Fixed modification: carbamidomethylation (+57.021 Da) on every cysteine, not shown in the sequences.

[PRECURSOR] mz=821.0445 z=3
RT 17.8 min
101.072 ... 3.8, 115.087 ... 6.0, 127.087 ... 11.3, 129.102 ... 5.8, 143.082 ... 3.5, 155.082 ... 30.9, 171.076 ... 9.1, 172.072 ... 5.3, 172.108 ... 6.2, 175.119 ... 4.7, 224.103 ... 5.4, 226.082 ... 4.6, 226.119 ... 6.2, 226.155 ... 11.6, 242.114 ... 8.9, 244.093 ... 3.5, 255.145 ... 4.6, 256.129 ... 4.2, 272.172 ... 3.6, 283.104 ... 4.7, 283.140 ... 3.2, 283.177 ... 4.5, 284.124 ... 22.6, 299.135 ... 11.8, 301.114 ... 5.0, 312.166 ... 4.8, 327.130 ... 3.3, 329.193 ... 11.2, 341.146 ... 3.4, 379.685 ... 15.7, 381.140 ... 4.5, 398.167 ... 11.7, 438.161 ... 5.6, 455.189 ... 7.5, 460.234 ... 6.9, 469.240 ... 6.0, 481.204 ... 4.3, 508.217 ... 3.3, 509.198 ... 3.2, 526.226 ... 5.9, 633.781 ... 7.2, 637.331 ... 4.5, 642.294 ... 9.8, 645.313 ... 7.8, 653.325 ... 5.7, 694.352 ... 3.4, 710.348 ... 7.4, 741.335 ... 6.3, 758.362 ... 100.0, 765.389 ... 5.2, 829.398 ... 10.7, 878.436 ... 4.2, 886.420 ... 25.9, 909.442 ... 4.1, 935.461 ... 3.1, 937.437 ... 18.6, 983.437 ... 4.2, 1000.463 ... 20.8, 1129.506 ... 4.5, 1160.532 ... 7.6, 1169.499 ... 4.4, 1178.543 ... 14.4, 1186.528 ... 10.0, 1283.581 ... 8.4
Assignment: GDAGPAGPKGEPGSPGENGAP(+15.99)GQMGPR
Confidence: good, 95%
Formula: C100H157N33O38S
Matched intensity: 86%
Bond coverage: 17 of 26
Protein match: Collagen alpha-1(I) chain (COL1A1, P02452)
Residues: 278-304
Neutral mass: 2460.112 Da
What each peak is: 101.072 Q immonium | 127.087 int(GP-CO) | 143.082 int(P(+15.99)G-CO) | 155.082 int(GP) | 171.076 int(P(+15.99)G) | 172.072 int(NG) | 175.119 y1+ | 224.103 int(PGS-H2O) | 226.082 b3-H2O+ | 226.119 int(AGP) | 226.155 int(PK) | 242.114 int(PGS) | 244.093 b3+ | 255.145 y2-NH3+ | 272.172 y2+ | 283.104 b4-H2O+ | 283.140 int(GPAG) | 283.177 int(GPK) | 284.124 int(GEP) | 299.135 int(P(+15.99)GQ) | 301.114 b4+ | 312.166 y3-NH3+ | 329.193 y3+ | 341.146 int(DAGP) | 379.685 y7++ | 398.167 b5+ | 455.189 int(PGENG) | 460.234 y4+ | 508.217 b7-H2O+ | 526.226 b7+ | 633.781 y13-NH3++ | 642.294 y13++ | 645.313 y6+ | 741.335 y7-NH3+ | 758.362 y7+ | 829.398 y8+ | 886.420 y9+ | 909.442 a11+ | 937.437 b11+ | 983.437 y10-NH3+ | 1000.463 y10+ | 1129.506 y11+ | 1160.532 b14-H2O+ | 1169.499 y12-NH3+ | 1178.543 b14+ | 1186.528 y12+ | 1283.581 y13+

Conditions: Species sampled: Homo sapiens. The sample: material: anterior tibialis tendon; extract: fascicle (laser capture). The protein sample was treated with trypsin for digestion. Source instrument: Q Exactive.